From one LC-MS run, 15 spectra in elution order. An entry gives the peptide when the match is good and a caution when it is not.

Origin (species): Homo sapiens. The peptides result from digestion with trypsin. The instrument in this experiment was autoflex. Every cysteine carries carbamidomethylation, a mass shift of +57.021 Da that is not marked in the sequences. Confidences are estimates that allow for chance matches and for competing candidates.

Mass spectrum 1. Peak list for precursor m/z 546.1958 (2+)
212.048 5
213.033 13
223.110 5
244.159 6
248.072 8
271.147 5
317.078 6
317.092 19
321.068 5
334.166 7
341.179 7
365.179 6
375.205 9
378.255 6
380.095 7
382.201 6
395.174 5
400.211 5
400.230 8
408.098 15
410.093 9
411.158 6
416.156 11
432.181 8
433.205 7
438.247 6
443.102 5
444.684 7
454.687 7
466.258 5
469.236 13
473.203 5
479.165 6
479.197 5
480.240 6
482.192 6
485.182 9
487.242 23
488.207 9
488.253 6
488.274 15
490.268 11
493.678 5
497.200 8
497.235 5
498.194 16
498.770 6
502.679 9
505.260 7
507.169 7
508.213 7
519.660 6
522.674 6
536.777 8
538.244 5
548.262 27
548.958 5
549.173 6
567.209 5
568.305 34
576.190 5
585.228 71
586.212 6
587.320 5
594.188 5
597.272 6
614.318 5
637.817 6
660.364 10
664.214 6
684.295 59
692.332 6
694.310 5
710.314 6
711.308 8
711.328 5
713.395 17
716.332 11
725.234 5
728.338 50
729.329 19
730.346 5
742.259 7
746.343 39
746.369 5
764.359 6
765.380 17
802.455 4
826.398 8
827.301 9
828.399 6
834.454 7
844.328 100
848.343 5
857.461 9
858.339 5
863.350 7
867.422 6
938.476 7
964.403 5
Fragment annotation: 411.158 y3 | 498.194 y4 | 585.228 y5 | 684.295 y6 | 844.328 y7 | 502.679 y8^2 | 248.072 b2 | 408.098 b3 | 507.169 b4 | 400.211 y4-98 | 487.242 y5-98 | 567.209 y5-18 | 746.343 y7-98 | 827.301 y7-17 | 493.678 y8-18^2 | 576.190 b5-18
Peptide: SCCVSSS(+79.97)PK
Chance of being right: 0.95
Lower-ranked matches: none close
Modifications: phosphorylation on S7 | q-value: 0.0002

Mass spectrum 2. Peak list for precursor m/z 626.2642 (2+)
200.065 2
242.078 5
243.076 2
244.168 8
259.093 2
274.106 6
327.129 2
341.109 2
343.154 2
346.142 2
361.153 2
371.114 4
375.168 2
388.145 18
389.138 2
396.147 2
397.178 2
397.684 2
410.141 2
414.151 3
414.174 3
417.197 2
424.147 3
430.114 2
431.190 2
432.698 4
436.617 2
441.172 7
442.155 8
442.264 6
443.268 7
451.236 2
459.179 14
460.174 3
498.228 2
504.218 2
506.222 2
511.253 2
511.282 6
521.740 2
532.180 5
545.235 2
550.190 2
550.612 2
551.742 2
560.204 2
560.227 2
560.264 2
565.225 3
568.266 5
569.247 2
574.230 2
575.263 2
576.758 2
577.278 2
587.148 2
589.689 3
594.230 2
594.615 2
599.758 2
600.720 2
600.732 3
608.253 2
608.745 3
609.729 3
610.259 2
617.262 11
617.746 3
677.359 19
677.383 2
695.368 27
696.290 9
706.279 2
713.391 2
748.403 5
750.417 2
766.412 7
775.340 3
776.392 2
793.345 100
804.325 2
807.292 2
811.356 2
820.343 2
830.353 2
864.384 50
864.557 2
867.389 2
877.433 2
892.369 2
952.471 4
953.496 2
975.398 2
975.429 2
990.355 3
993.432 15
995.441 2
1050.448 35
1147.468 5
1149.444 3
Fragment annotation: 244.168 y2 | 442.264 y4 | 696.290 y6 | 793.345 y7 | 397.178 y7^2 | 864.384 y8 | 432.698 y8^2 | 993.432 y9 | 1050.448 y10 | 569.247 y11^2 | 388.145 b4 | 459.179 b5 | 511.282 y5-98 | 695.368 y7-98 | 775.340 y7-18 | 766.412 y8-98 | 975.429 y9-18 | 952.471 y10-98 | 242.078 b3-17 | 371.114 b4-17 | 441.172 b5-18 | 442.155 b5-17 | 990.355 b10-18 | 431.190 a5 | 577.278 precursor-98^2 | 617.262 precursor-18^2 | 617.746 precursor-17^2 | 550.190 internal-PSS(+79.97)PT
Peptide: NSGEAPSS(+79.97)PTPK
Chance of being right: 0.95
Lower-ranked matches: none close
Modifications: phosphorylation on S8 | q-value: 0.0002

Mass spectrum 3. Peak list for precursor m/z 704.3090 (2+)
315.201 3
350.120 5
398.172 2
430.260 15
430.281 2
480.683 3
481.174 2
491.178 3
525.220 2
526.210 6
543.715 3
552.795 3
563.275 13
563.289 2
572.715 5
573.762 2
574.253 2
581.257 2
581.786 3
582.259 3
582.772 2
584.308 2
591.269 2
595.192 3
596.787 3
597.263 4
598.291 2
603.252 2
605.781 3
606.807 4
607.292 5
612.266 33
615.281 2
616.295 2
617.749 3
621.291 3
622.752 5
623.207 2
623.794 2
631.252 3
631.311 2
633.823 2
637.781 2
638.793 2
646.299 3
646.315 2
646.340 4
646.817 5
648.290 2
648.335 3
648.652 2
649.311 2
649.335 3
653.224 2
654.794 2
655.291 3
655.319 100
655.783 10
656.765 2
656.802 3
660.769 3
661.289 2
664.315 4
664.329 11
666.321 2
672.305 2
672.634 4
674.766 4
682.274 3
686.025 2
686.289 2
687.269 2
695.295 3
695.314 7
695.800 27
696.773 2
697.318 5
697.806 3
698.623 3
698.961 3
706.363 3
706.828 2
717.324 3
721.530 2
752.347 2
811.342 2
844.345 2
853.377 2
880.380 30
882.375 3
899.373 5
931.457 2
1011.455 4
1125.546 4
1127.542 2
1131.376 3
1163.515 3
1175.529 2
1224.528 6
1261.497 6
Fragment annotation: 430.260 y4 | 597.263 y5 | 1011.455 y8 | 612.266 y10^2 | 655.783 y11^2 | 526.210 b5 | 811.342 b7 | 1261.497 b11 | 631.252 b11^2 | 315.201 y3-18 | 1125.546 y10-98 | 563.275 y10-98^2 | 603.252 y10-18^2 | 606.807 y11-98^2 | 664.315 b6-18 | 880.380 b8-98 | 480.683 b8-18^2 | 481.174 b8-17^2 | 572.715 b10-18^2 | 1163.515 b11-98 | 582.259 b11-98^2 | 622.752 b11-17^2 | 655.319 precursor-98^2 | 695.314 precursor-18^2 | 695.800 precursor-17^2
Peptide: PSPDERES(+79.97)PSVK
Chance of being right: 0.98
Lower-ranked matches: none close
Modifications: phosphorylation on S8 | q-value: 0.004

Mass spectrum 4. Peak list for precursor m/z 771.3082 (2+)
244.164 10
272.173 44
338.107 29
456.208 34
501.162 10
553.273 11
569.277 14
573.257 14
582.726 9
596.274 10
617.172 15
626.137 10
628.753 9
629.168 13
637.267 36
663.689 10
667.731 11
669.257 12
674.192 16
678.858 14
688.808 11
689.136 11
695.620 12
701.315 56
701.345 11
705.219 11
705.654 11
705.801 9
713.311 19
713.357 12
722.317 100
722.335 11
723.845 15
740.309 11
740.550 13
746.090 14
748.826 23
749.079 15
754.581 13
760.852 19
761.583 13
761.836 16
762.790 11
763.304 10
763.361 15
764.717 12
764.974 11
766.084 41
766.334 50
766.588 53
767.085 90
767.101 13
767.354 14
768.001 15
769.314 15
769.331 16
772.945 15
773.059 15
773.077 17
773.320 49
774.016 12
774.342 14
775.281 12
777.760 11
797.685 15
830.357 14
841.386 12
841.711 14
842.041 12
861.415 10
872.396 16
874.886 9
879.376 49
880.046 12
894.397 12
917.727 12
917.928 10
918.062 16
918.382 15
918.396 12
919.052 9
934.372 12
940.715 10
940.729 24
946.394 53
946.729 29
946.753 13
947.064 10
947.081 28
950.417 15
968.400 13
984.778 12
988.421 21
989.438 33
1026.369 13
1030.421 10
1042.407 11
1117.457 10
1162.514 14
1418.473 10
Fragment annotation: 272.173 y2 | 573.257 y5 | 701.315 y6 | 830.357 y7 | 988.421 y9 | 1117.457 y10 | 1026.369 b10 | 637.267 y12-98^2 | 456.208 b5-98 | 722.317 precursor-98^2 | 762.790 precursor-17^2
Peptide: AVSS(+79.97)EGTEQGEDPR
Chance of being right: 0.55
Lower-ranked matches: AVS(+79.97)SEGTEQGEDPR [0.40]
The site of the modification is ambiguous.

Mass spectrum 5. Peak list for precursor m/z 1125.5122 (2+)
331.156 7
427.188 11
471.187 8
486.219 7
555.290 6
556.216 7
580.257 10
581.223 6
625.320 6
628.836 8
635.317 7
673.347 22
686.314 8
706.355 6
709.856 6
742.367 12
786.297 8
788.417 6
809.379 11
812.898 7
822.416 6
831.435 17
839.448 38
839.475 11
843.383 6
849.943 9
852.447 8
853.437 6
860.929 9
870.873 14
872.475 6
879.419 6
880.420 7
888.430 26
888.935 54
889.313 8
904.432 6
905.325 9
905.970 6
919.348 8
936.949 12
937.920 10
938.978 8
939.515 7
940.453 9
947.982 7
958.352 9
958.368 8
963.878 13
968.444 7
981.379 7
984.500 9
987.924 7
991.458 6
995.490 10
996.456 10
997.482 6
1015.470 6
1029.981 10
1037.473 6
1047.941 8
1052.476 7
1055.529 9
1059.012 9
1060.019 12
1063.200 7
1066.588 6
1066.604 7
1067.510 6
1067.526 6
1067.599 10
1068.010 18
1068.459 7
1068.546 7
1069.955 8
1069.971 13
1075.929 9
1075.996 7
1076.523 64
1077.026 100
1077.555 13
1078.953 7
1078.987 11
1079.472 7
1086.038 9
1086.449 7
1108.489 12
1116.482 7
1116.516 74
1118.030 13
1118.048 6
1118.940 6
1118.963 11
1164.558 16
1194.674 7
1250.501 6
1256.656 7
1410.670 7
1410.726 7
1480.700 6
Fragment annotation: 673.347 y6 | 968.444 y8 | 1067.510 y9 | 1164.558 y10 | 888.430 y16^2 | 996.456 y18^2 | 958.368 b9 | 1086.449 b10 | 1410.670 b13 | 1052.476 b19^2 | 742.367 y7-98 | 1066.588 y10-98 | 1194.674 y11-98 | 839.448 y16-98^2 | 879.419 y16-18^2 | 936.949 y17-18^2 | 1068.459 b10-18 | 1076.523 precursor-98^2 | 1116.516 precursor-18^2 | 427.188 internal-PSNQ | 888.935 y16^2 M+1 | 1077.026 precursor-98^2 M+1
Peptide: EETN(+0.98)GPSNQKPVKS(+79.97)PDNSIK
Chance of being right: 0.90
Lower-ranked matches: none close
Modifications: deamidation on N4 and phosphorylation on S14

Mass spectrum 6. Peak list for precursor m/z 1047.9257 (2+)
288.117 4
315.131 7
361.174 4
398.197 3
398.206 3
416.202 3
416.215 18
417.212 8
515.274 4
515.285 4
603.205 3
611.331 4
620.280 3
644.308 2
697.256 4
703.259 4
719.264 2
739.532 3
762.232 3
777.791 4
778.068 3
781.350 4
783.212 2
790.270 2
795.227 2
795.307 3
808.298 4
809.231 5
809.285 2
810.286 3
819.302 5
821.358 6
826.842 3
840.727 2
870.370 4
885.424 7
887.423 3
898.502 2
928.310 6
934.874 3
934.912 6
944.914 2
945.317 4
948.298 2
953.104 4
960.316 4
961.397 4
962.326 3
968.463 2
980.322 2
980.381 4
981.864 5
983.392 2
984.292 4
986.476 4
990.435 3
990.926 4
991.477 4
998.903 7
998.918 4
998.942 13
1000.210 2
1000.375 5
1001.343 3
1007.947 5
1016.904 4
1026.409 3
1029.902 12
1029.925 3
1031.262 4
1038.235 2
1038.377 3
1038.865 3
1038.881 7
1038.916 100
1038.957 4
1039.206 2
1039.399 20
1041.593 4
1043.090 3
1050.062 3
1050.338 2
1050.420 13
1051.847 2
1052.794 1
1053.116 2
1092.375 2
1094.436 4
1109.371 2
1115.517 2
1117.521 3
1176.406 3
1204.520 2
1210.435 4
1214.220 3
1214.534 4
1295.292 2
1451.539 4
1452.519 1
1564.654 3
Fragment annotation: 416.215 y4 | 515.285 y5 | 885.424 y9 | 986.476 y10 | 1115.517 y11 | 870.370 y16^2 | 934.874 y17^2 | 983.392 y18^2 | 808.298 b6 | 980.322 b8 | 1109.371 b9 | 1210.435 b10 | 1451.539 b13 | 398.206 y4-18 | 968.463 y10-18 | 719.264 y14-17^2 | 821.358 y16-98^2 | 790.270 b6-18 | 962.326 b8-18 | 998.942 precursor-98^2 | 1038.916 precursor-18^2 | 1039.399 precursor-17^2
Peptide: EPEERS(+79.97)GDETPGSEVPGDK
Chance of being right: 0.99
Lower-ranked matches: none close
Modifications: phosphorylation on S6 | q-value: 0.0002

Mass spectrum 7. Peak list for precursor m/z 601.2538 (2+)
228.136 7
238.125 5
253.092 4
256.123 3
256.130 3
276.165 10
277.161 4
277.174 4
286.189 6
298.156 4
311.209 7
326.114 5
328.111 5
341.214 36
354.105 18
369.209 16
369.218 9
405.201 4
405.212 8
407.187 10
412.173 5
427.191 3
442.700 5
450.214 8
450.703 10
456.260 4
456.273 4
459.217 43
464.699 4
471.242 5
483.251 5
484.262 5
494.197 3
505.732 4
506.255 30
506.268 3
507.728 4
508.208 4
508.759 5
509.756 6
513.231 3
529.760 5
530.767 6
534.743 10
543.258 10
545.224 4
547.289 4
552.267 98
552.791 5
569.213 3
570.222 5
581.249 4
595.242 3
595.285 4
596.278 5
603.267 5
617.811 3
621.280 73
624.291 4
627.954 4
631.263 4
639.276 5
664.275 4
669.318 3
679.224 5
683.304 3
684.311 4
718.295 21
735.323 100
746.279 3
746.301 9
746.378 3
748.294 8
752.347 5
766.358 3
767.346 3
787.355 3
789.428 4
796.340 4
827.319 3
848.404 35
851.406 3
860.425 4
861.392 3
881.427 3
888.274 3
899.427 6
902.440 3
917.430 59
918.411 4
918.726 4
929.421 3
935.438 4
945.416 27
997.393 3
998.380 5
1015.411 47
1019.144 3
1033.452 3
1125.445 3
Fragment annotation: 276.165 y2 | 405.212 y3 | 506.255 y4 | 621.280 y5 | 735.323 y6 | 848.404 y7 | 1015.411 y8 | 508.208 y8^2 | 354.105 b3 | 603.267 y5-18 | 718.295 y6-17 | 917.430 y8-98 | 997.393 y8-18 | 998.380 y8-17 | 459.217 y8-98^2 | 508.759 y9-98^2 | 256.130 b3-98 | 483.251 b5-98 | 679.224 b6-17 | 929.421 b9-98 | 326.114 a3 | 552.267 precursor-98^2 | 494.197 internal-VS(+79.97)LN
Peptide: SVS(+79.97)LNDTETR
Chance of being right: 0.99
Lower-ranked matches: none close
Modifications: phosphorylation on S3 | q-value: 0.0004

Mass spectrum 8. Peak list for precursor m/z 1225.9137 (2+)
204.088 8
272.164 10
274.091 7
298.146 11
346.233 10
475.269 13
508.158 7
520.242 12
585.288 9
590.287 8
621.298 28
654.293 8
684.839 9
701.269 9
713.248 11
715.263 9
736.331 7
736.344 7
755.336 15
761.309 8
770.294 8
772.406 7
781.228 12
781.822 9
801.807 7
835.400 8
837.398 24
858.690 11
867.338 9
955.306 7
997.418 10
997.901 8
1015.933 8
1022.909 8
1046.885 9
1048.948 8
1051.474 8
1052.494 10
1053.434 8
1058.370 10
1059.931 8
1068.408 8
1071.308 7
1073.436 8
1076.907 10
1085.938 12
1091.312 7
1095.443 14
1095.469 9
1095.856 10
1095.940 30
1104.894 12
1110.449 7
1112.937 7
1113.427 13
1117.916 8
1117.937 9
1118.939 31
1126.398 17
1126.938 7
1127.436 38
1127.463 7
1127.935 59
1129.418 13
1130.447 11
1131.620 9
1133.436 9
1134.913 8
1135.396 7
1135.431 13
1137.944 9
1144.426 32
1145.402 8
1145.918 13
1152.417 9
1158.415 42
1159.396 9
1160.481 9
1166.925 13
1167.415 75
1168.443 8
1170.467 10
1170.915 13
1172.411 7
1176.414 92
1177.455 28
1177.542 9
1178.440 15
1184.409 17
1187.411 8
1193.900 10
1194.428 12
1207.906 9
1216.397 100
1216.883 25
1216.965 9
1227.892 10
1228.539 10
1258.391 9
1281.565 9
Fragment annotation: 621.298 y5 | 736.331 y6 | 835.400 y7 | 1051.474 y9 | 1046.885 y18-98^2 | 701.269 b6-98 | 781.228 b6-18 | 955.306 b8-98 | 1216.397 precursor-17^2
Peptide: EEGRCS(+79.97)SS(+79.97)DDDTDVDM(+15.99)EGLR selected as M+2
Chance of being right: 0.40
Lower-ranked matches: EEGRCS(+79.97)S(+79.97)SDDDTDVDM(+15.99)EGLR selected as M+2 [0.25]; EEGRCSS(+79.97)S(+79.97)DDDTDVDM(+15.99)EGLR selected as M+2 [0.15]; another sequence or form [0.20]
The site of the modification is ambiguous.

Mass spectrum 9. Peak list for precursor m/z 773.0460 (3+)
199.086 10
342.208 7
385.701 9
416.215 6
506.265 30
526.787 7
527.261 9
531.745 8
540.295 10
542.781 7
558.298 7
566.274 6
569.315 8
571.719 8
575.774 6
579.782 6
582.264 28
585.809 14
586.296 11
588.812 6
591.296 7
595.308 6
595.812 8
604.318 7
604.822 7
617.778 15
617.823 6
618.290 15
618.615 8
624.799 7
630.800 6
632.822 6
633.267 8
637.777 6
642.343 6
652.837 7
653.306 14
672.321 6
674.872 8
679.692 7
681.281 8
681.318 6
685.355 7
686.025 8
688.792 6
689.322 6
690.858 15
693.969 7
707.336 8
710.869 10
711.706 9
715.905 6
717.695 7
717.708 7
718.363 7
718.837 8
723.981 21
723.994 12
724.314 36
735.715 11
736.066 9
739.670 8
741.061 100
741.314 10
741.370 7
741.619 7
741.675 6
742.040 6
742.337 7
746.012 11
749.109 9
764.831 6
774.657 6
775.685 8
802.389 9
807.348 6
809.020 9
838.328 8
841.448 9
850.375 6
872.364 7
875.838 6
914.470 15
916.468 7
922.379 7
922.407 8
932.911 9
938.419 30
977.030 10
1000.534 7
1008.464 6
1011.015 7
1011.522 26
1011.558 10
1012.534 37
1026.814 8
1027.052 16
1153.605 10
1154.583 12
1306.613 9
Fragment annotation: 914.470 y7 | 1011.522 y8 | 506.265 y8^2 | 1153.605 y10 | 416.215 b4 | 938.419 b8 | 582.264 b10^2 | 653.306 b12^2 | 632.822 y11-17^2 | 604.318 b12-98^2 | 652.837 b13-98^2 | 604.822 b12-98^2 M+1 | 1012.534 y8 M+1
Peptide: AKSES(+79.97)LELPQAAPPQIYHEK selected as M+1
Chance of being right: 0.30
Lower-ranked matches: AKS(+79.97)ESLELPQAAPPQIYHEK selected as M+1 [0.10]; another sequence or form [0.60]
The site of the modification is ambiguous.

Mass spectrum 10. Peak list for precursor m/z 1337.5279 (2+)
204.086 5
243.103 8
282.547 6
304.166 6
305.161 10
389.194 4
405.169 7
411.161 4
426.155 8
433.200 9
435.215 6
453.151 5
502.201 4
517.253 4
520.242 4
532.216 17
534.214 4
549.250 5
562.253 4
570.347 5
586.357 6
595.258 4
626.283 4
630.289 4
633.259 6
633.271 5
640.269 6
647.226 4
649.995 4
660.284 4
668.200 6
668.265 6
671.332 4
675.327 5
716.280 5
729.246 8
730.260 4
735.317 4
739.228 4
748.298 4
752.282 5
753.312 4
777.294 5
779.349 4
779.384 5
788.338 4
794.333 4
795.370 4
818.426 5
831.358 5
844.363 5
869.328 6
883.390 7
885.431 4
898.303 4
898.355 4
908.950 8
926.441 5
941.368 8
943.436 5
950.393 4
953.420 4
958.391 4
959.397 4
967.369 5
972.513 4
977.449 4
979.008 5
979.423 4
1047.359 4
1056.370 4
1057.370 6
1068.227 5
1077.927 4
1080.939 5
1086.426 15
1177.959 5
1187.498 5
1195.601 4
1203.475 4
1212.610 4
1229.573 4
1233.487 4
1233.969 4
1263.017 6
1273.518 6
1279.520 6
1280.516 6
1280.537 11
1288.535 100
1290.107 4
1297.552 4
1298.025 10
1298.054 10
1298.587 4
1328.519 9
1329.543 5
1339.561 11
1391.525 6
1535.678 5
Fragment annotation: 304.166 y2 | 433.200 y3 | 562.253 y4 | 729.246 y5 | 532.216 b4 | 748.298 b6 | 794.333 y6-98 | 1086.426 y8-98 | 898.355 y14-18^2 | 844.363 b7-17 | 389.194 a3 | 1288.535 precursor-98^2 | 1328.519 precursor-18^2
Peptide: REMDESLANLSEDEYYS(+79.97)EEER
Chance of being right: 0.85
Lower-ranked matches: another sequence or form [0.15]
Modifications: phosphorylation on S17 | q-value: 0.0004

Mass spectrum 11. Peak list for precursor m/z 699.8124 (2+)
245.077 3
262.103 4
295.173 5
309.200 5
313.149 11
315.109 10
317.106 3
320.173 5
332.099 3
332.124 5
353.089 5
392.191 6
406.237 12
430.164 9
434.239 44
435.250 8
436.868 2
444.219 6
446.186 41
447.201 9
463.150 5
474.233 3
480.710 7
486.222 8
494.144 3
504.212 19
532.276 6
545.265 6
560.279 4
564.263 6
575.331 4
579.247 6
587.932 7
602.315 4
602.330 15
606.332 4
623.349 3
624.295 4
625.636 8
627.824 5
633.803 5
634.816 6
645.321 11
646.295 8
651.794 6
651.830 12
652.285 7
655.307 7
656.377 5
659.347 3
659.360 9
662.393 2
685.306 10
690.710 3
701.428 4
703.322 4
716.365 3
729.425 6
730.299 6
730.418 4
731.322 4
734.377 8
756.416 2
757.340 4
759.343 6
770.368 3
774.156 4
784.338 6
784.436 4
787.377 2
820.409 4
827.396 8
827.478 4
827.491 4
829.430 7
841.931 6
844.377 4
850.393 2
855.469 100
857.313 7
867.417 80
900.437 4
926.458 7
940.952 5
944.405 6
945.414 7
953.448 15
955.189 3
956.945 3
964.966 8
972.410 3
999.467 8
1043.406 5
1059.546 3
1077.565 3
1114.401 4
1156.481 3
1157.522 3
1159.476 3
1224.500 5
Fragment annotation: 262.103 y2 | 446.186 y4 | 545.265 y5 | 770.368 y8 | 867.417 y9 | 1077.565 y11 | 757.340 b8 | 953.448 b10 | 245.077 y2-17 | 624.295 y6-18 | 850.393 y9-17 | 1059.546 y11-18 | 434.239 b5-98 | 602.330 b7-98 | 659.347 b8-98 | 756.416 b9-98 | 855.469 b10-98 | 313.149 internal-PSQ
Peptide: GS(+79.97)PPLPAGPVPSQD
Chance of being right: 0.99
Lower-ranked matches: none close
Modifications: phosphorylation on S2 | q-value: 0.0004

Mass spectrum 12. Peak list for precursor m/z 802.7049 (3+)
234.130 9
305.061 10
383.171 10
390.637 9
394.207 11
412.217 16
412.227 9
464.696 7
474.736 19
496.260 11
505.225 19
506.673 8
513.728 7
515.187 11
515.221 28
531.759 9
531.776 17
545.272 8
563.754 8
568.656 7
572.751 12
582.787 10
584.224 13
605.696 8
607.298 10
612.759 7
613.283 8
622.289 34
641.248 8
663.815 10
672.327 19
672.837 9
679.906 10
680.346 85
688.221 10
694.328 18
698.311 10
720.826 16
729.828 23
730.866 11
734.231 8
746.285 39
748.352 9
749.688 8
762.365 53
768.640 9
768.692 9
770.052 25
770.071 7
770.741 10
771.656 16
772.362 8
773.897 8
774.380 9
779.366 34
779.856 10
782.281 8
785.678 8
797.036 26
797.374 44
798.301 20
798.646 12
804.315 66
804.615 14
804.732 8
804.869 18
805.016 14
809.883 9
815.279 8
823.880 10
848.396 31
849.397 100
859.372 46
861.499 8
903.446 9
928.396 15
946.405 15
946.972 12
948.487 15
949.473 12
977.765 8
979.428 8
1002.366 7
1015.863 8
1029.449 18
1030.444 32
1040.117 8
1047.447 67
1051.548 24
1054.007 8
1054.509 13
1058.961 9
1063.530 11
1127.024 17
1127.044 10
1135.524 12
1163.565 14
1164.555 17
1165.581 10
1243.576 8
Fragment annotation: 762.365 y6 | 849.397 y7 | 948.487 y8 | 474.736 y8^2 | 531.759 y9^2 | 1163.565 y10 | 680.346 y12^2 | 730.866 y13^2 | 774.380 y14^2 | 1051.548 y20^2 | 305.061 b2 | 746.285 b7 | 859.372 b8 | 946.405 b9 | 1047.447 b10 | 572.751 b11^2 | 1243.576 b12 | 622.289 b12^2 | 729.828 b14^2 | 779.366 b15^2 | 584.224 b5-18 | 928.396 b9-18 | 464.696 b9-18^2 | 949.473 b10-98 | 1029.449 b10-18 | 515.221 b10-18^2 | 563.754 b11-18^2 | 613.283 b12-18^2 | 663.815 b13-18^2 | 720.826 b14-18^2 | 773.897 b16-98^2 | 770.052 precursor-98^3 | 797.036 precursor-17^3 | 412.217 internal-PVTN | 607.298 internal-PMHLQ | 797.374 precursor-17^3 M+1
Peptide: HS(+79.97)PLSSGISTPVTNVSPMHLQH
Chance of being right: 0.90
Lower-ranked matches: HSPLS(+79.97)SGISTPVTNVSPMHLQH [0.05]
The site of the modification is ambiguous.
Modifications: phosphorylation on S2 | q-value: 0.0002

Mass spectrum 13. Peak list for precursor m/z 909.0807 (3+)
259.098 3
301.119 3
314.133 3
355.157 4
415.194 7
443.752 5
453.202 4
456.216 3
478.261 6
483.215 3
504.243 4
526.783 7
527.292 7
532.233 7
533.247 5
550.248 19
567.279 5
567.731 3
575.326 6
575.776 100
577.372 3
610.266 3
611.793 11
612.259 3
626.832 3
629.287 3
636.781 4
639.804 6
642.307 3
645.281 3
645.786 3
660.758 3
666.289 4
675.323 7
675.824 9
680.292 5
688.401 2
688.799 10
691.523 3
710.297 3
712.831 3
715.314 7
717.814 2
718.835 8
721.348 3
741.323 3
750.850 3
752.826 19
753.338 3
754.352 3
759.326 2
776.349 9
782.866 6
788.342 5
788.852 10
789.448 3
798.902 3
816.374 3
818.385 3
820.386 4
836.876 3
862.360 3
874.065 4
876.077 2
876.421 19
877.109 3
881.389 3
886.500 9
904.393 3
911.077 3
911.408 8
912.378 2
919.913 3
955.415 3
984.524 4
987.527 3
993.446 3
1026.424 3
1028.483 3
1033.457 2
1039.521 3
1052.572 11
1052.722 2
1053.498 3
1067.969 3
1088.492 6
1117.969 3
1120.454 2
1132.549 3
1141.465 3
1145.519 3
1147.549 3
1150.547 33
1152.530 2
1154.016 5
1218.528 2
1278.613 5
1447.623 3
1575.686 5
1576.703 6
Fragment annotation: 575.326 y5 | 688.401 y6 | 789.448 y7 | 886.500 y8 | 443.752 y8^2 | 1053.498 y9 | 1150.547 y10 | 575.776 y10^2 | 1278.613 y12 | 639.804 y12^2 | 675.323 y13^2 | 718.835 y14^2 | 754.352 y15^2 | 782.866 y16^2 | 911.408 y18^2 | 1088.492 y21^2 | 550.248 b5 | 776.349 b7 | 904.393 b8 | 1218.528 b11 | 1447.623 b14 | 1575.686 b16 | 478.261 y9-98^2 | 1052.572 y10-98 | 1132.549 y10-18 | 526.783 y10-98^2 | 1039.521 y21-98^2 | 1147.549 y23-98^2 | 532.233 b5-18 | 629.287 b6-18 | 876.421 precursor-98^3 | 314.133 internal-SEP | 355.157 internal-PEQ | 483.215 internal-PEQQ | 612.259 internal-PEQQE | 675.824 y13^2 M+1
Peptide: LGYSEPEQQEGASAGAPS(+79.97)PTLELASR
Chance of being right: 0.99
Lower-ranked matches: none close
Modifications: phosphorylation on S18 | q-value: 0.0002

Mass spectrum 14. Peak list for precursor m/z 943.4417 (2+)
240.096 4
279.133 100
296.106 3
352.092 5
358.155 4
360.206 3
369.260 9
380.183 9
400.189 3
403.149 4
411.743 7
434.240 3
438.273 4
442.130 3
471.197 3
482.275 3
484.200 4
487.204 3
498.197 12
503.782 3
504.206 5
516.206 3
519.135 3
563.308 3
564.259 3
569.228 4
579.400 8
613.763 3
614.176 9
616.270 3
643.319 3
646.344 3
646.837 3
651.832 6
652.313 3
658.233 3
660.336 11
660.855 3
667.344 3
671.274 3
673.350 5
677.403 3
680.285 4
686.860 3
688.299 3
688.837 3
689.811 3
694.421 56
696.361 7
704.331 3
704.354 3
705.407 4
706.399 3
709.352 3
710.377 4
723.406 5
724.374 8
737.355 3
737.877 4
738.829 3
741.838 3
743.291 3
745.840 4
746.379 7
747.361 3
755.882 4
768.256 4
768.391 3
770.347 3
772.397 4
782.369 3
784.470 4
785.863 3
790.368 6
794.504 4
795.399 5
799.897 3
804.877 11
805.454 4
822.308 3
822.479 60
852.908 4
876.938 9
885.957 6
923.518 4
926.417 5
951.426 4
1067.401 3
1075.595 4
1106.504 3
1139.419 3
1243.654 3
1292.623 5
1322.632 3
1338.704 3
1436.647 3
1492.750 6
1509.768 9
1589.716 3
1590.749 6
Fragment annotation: 279.133 y2 | 380.183 y3 | 369.260 b3 | 579.400 b5 | 694.421 b6 | 822.479 b7 | 503.782 b9^2 | 852.908 b15^2 | 677.403 b6-17 | 805.454 b7-17 | 1075.595 b10-98 | 652.313 b11-17^2 | 1509.768 b14-98 | 1589.716 b14-18 | 1590.749 b14-17 | 352.092 internal-PSS(+79.97)
Peptide: VIRPLDQPSS(+79.97)FDATPY
Chance of being right: 0.55
Lower-ranked matches: VIRPLDQPS(+79.97)SFDATPY [0.20]; VIRPLDQPSSFDAT(+79.97)PY [0.20]
The site of the modification is ambiguous.

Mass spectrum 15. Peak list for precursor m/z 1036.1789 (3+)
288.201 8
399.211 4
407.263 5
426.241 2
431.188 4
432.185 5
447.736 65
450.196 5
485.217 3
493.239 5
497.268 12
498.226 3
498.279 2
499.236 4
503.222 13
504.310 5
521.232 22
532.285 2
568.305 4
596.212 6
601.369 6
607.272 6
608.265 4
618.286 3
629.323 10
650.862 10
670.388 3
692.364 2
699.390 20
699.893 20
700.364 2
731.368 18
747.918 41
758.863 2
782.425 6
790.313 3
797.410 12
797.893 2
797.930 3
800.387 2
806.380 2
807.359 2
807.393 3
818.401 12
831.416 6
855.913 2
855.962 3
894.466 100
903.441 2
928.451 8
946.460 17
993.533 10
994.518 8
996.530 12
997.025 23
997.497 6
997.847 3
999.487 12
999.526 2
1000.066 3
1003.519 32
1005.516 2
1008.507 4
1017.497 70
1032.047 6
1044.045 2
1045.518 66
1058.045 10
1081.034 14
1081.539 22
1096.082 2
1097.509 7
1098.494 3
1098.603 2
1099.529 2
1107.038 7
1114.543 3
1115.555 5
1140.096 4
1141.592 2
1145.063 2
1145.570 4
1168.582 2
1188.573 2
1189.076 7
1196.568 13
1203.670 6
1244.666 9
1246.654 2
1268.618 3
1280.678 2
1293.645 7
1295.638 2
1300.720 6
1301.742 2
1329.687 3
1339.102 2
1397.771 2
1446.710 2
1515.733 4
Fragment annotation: nothing assigned
Peptide: no peptide assigned